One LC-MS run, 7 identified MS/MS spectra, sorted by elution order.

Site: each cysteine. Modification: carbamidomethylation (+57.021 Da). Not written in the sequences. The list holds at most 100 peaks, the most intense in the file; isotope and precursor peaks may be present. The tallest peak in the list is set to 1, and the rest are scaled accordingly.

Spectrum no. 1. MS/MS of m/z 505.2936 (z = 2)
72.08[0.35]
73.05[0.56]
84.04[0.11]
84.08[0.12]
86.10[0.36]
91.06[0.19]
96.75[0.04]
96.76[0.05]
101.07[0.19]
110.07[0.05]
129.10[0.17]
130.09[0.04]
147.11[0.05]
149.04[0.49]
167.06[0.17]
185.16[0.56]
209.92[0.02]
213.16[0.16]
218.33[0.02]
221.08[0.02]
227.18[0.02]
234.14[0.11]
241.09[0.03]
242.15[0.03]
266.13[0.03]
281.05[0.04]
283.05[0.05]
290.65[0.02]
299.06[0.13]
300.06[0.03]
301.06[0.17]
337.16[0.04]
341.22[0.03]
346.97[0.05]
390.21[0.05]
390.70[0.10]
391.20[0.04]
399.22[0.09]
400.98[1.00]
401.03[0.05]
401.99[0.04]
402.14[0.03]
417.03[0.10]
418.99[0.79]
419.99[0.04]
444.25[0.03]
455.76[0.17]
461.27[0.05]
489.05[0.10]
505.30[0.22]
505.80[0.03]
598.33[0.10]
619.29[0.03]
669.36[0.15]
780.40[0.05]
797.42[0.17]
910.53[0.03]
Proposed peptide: VLQAHQVSK, probability 0.99
PTMs: none
Theoretical neutral mass: 1008.5716 Da
Mass error: +1.0 ppm
Measured neutral mass: 1008.573 Da
Peaks accounted for:
* 72.08 = imm V
* 84.04 = imm Q-NH3
* 84.08 = imm K-NH3
* 86.10 = imm L/I
* 101.07 = imm Q
* 110.07 = imm H
* 129.10 = y1-H2O
* 130.09 = y1-NH3
* 147.11 = y1
* 185.16 = a2
* 213.16 = b2
* 234.14 = y2
* 337.16 = internal QAH
* 341.22 = b3
* 390.21 = y7-H2O²⁺
* 390.70 = y7-NH3²⁺
* 391.20 = y7-NH3²⁺ isotope
* 399.22 = y7²⁺
* 444.25 = y4-NH3
* 455.76 = y8²⁺
* 461.27 = y4
* 598.33 = y5
* 669.36 = y6
* 780.40 = y7-NH3
* 797.42 = y7

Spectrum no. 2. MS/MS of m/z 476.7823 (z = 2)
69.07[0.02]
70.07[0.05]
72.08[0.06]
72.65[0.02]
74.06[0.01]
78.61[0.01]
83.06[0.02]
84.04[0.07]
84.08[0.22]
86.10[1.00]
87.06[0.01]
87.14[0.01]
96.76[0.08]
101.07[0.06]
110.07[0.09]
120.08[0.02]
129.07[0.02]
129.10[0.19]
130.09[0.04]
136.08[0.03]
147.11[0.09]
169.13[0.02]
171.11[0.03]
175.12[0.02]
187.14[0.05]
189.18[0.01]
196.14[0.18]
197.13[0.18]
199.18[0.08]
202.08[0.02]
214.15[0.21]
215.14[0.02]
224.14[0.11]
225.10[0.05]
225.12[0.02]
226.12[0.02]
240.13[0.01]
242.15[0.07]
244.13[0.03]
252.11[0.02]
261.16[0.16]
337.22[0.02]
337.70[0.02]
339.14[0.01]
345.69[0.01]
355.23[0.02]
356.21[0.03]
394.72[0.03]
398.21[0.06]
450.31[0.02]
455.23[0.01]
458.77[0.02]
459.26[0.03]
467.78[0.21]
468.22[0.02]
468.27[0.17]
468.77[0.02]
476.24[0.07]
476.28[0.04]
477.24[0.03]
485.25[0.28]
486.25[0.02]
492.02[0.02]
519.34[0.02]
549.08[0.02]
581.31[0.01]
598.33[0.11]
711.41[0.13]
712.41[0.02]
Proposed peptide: QLLISHNK, probability 0.99
PTMs: none
Theoretical neutral mass: 951.5502 Da
Mass error: -0.1 ppm
Measured neutral mass: 951.550 Da
Peaks accounted for:
* 84.04 = imm Q-NH3
* 84.08 = imm K-NH3
* 86.10 = imm L/I
* 87.06 = imm N
* 101.07 = a1
* 110.07 = imm H
* 129.10 = y1-H2O
* 130.09 = y1-NH3
* 147.11 = y1
* 214.15 = a2
* 224.14 = b2-H2O
* 225.10 = internal SH
* 225.12 = b2-NH3
* 242.15 = b2
* 244.13 = y2-NH3
* 252.11 = internal HN
* 261.16 = y2
* 337.22 = b3-H2O
* 337.70 = b6-H2O²⁺
* 355.23 = b3
* 356.21 = y6²⁺
* 394.72 = b7-H2O²⁺
* 398.21 = y3
* 450.31 = b4-H2O
* 467.78 = parent-H2O²⁺
* 468.22 = y4-NH3
* 468.27 = parent-NH3²⁺
* 468.77 = parent-NH3²⁺ isotope
* 485.25 = y4
* 486.25 = y4 isotope
* 598.33 = y5
* 711.41 = y6
* 712.41 = y6 isotope

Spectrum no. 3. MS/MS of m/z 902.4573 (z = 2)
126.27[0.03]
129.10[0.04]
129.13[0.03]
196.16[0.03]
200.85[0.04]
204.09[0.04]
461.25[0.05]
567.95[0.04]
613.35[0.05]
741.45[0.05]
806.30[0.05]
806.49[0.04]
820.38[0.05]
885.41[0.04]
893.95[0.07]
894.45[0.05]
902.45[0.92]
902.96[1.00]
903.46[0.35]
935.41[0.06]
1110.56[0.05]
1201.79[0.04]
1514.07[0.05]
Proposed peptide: KLEELKQDTEEANTR, probability 0.90
PTMs: none
Theoretical neutral mass: 1802.9010 Da
Mass error: -0.5 ppm
Measured neutral mass: 1802.900 Da
Peaks accounted for:
* 461.25 = y4
* 613.35 = b5
* 741.45 = b6
* 820.38 = y7
* 893.95 = parent-NH3²⁺
* 894.45 = parent-NH3²⁺ isotope
* 902.45 = parent²⁺
* 902.96 = parent²⁺ isotope
* 903.46 = parent²⁺ 2nd isotope
* 935.41 = y8

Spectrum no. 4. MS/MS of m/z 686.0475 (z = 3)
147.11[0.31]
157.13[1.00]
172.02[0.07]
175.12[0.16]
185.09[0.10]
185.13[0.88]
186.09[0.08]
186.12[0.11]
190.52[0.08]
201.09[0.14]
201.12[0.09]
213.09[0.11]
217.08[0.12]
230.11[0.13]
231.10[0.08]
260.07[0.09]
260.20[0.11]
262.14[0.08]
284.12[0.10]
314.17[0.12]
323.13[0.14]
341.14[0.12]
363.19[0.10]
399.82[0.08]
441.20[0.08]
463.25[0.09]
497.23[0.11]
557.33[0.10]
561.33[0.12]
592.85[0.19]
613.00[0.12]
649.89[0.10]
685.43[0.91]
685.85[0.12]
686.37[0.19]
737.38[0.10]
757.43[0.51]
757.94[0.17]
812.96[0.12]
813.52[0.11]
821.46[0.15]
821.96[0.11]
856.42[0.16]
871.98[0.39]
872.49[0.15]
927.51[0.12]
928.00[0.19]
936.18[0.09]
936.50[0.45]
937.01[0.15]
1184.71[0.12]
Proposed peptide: LAETQTDLASNVKPQSLIK, probability 0.99
PTMs: none
Theoretical neutral mass: 2055.1212 Da
Mass error: -0.2 ppm
Measured neutral mass: 2055.121 Da
Peaks accounted for:
* 147.11 = y1
* 157.13 = a2
* 185.13 = b2
* 201.09 = internal AE
* 201.12 = internal SL
* 213.09 = internal ET-H2O
* 217.08 = internal TD
* 230.11 = internal TQ
* 231.10 = internal ET
* 260.20 = y2
* 314.17 = b3
* 557.33 = y10²⁺
* 592.85 = y11²⁺
* 757.43 = y14²⁺
* 757.94 = y14²⁺ isotope
* 812.96 = y15-NH3²⁺
* 813.52 = y7
* 821.46 = y15²⁺
* 821.96 = y15²⁺ isotope
* 871.98 = y16²⁺
* 872.49 = y16²⁺ isotope
* 928.00 = y17-NH3²⁺
* 936.50 = y17²⁺
* 937.01 = y17²⁺ isotope
* 1184.71 = y11

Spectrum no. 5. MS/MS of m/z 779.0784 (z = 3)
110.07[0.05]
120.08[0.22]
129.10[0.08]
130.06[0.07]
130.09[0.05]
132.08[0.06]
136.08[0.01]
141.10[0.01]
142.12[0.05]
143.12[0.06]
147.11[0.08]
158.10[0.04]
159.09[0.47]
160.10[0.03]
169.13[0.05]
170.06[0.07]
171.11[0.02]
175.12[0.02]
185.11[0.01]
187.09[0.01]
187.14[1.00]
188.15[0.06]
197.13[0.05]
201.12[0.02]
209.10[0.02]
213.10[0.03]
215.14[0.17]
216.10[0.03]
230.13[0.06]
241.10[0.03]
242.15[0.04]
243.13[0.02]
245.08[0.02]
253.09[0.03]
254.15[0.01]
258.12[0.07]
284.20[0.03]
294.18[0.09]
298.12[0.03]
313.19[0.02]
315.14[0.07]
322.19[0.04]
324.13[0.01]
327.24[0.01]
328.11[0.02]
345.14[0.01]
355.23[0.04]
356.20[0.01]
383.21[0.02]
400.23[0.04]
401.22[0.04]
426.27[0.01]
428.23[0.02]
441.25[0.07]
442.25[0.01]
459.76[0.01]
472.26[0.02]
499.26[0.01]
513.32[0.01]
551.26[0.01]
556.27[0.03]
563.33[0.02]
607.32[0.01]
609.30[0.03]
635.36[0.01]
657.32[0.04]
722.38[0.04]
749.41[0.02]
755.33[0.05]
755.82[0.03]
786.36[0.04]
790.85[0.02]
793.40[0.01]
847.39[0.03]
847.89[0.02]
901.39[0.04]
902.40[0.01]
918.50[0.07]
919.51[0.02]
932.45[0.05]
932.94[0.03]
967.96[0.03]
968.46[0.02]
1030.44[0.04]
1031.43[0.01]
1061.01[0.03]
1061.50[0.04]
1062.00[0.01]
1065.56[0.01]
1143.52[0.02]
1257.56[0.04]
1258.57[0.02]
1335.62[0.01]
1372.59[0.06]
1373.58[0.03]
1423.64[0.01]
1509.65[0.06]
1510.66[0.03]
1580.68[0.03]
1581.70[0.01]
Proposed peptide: SQEVDKIVLEEFPVISAEFR, probability 0.90
PTMs: none
Theoretical neutral mass: 2334.2107 Da
Mass error: +1.1 ppm
Measured neutral mass: 2334.213 Da
Peaks accounted for:
* 120.08 = imm F
* 175.12 = y1
* 216.10 = b2
* 322.19 = y2
* 328.11 = b3-NH3
* 345.14 = b3
* 459.76 = y8²⁺
* 609.30 = y5
* 722.38 = y6
* 918.50 = y8
* 919.51 = y8 isotope
* 1065.56 = y9
Likely co-fragmented peptide: TIWAGILAHDNIEDETDFFK (3+), giving y1 147.11, b2 215.14, y2 294.18, b3 401.22, y3 441.25, b4 472.26, y4 556.27, y5 657.32, y6 786.36, y7 901.39, y8 1030.44, y9 1143.52, y10 1257.56, y11 1372.59, y12 1509.65, y13 1580.68

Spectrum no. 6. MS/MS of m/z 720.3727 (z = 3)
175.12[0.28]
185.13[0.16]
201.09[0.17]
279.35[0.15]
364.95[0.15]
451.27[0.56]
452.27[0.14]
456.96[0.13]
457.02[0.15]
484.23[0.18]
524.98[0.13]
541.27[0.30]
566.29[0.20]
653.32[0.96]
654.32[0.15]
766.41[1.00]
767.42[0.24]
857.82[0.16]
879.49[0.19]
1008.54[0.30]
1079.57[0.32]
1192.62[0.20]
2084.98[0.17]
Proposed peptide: QTQSDFFLLAELLSDYIR, probability 0.90
PTMs: none
Theoretical neutral mass: 2158.0946 Da
Mass error: +0.8 ppm
Measured neutral mass: 2158.096 Da
Peaks accounted for:
* 175.12 = y1
* 185.13 = internal LA
* 201.09 = internal AE
* 451.27 = y3
* 452.27 = y3 isotope
* 566.29 = y4
* 653.32 = y5
* 654.32 = y5 isotope
* 766.41 = y6
* 879.49 = y7
* 1008.54 = y8
* 1079.57 = y9

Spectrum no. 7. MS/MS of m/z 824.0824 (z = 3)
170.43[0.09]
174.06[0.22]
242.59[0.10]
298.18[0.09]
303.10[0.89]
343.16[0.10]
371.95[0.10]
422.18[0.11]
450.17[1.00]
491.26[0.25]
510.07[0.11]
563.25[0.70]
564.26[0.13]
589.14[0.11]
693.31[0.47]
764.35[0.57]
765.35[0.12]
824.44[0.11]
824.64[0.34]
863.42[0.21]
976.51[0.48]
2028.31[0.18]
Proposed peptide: [+42.0106]-MEFLIGLTGEDFVLVASDSTAGR, probability 0.90
PTMs: acetylation on the N-terminus
Theoretical neutral mass: 2469.2097 Da
Mass error: +6.3 ppm
Measured neutral mass: 2469.225 Da
Peaks accounted for:
* 174.06 = b1
* 303.10 = b2
* 422.18 = a3
* 450.17 = b3
* 491.26 = y5
* 563.25 = b4
* 564.26 = b4 isotope
* 693.31 = y7
* 764.35 = y8
* 765.35 = y8 isotope
* 863.42 = y9
* 976.51 = y10

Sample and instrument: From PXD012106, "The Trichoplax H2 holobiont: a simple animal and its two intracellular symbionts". Sample from Trichoplax sp. H2. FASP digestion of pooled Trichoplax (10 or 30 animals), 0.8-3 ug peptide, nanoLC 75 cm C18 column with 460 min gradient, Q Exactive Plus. Sample details: material: whole animals. Protease: trypsin. Fragment ions were generated by HCD.